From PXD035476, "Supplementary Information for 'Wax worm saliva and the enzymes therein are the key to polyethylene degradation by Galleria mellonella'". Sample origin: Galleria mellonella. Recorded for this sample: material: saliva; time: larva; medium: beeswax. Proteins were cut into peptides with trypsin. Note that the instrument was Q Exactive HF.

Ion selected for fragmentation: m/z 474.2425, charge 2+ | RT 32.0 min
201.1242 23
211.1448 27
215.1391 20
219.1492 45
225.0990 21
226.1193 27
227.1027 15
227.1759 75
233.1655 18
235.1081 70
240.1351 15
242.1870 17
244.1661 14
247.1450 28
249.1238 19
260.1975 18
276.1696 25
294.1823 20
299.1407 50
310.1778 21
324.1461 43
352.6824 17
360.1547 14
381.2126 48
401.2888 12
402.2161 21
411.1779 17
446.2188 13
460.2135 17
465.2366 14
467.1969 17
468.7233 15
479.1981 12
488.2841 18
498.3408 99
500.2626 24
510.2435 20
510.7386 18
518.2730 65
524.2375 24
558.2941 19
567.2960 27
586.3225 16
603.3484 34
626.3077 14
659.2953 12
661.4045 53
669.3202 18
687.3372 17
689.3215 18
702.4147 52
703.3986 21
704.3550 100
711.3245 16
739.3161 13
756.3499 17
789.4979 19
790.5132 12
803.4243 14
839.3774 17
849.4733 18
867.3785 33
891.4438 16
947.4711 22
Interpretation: GSVWHSFK (confidence 0.99)
Precursor mass error: +4.6 ppm
Share of listed intensity explained: 23%
Bond coverage: 5 of 7
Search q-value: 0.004
Observed mass: 946.470 Da
Order not fixed by the main ion series: G1-S2, F7-K8
What each peak is:
201.1242 23 unknown
211.1448 27 unknown
215.1391 20 unknown
219.1492 45 unknown
225.0990 21 unknown
226.1193 27 b3-H2O+
227.1027 15 unknown
227.1759 75 unknown
233.1655 18 unknown
235.1081 70 unknown
240.1351 15 unknown
242.1870 17 unknown
244.1661 14 unknown
247.1450 28 unknown
249.1238 19 unknown
260.1975 18 unknown
276.1696 25 y2-H2O+
294.1823 20 y2+
299.1407 50 unknown
310.1778 21 unknown
324.1461 43 unknown
352.6824 17 y5++
360.1547 14 unknown
381.2126 48 y3+
401.2888 12 unknown
402.2161 21 y6++
411.1779 17 int WHS
446.2188 13 unknown
460.2135 17 unknown
465.2366 14 prec-H2O++
467.1969 17 unknown
468.7233 15 unknown
479.1981 12 unknown
488.2841 18 unknown
498.3408 99 unknown
500.2626 24 y4-H2O+
510.2435 20 unknown
510.7386 18 unknown
518.2730 65 y4+
524.2375 24 unknown
558.2941 19 unknown
567.2960 27 unknown
586.3225 16 unknown
603.3484 34 unknown
626.3077 14 unknown
659.2953 12 unknown
661.4045 53 unknown
669.3202 18 unknown
687.3372 17 unknown
689.3215 18 unknown
702.4147 52 unknown
703.3986 21 unknown
704.3550 100 y5+
711.3245 16 unknown
739.3161 13 unknown
756.3499 17 unknown
789.4979 19 unknown
790.5132 12 unknown
803.4243 14 y6+
839.3774 17 unknown
849.4733 18 unknown
867.3785 33 unknown
891.4438 16 unknown
947.4711 22 unknown